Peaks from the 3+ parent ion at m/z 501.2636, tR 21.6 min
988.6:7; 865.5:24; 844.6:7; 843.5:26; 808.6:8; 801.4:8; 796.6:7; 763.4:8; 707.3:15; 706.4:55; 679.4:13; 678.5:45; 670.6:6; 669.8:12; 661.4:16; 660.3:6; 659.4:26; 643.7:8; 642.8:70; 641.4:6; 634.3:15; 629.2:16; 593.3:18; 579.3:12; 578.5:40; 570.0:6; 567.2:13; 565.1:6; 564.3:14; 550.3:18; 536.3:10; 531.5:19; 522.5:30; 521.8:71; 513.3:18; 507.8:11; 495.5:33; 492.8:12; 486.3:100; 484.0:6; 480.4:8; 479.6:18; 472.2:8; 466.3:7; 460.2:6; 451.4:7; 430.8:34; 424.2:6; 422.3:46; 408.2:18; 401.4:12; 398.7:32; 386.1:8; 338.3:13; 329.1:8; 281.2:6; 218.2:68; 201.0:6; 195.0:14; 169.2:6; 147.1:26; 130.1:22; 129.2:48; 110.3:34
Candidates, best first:
1) RYSEGLHQALEAK (0.99)
Modified residues: none; Molecular formula: C65H104N20O21; Precursor mass error: +0.3 ppm; Cleavages seen: 9 of 12; Organism: Methylorubrum extorquens
Ion assignments: 486.3 = b_8²⁺, 521.8 = b_9²⁺, 642.8 = b_11²⁺, 218.2 = y_2, 706.4 = b_6, 129.2 = a_1 or y_1-H2O, 422.3 = b_7²⁺, 678.5 = b_12²⁺, 578.5 = b_10²⁺, 110.3 = imm(H), 495.5 = precursor-H2O³⁺, 398.7 = y_7²⁺, 147.1 = y_1, 843.5 = b_7, 659.4 = y_6, 531.5 = y_5, 593.3 = b_5, 707.3 = b_6 iso1, 536.3 = b_4, 329.1 = y_3-H2O, 844.6 = b_7 iso1, 796.6 = y_7, 460.2 = y_4, 641.4 = y_6-H2O, 484.0 = y_9²⁺, 660.3 = y_6 iso1

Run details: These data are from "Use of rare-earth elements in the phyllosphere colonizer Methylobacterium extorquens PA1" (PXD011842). This one is from Methylorubrum extorquens PA1. Protein cleavage by trypsin. Mass spectrometer: Orbitrap Fusion. Fragmentation method: HCD. The fragment scans are low resolution (about ±0.5 m/z).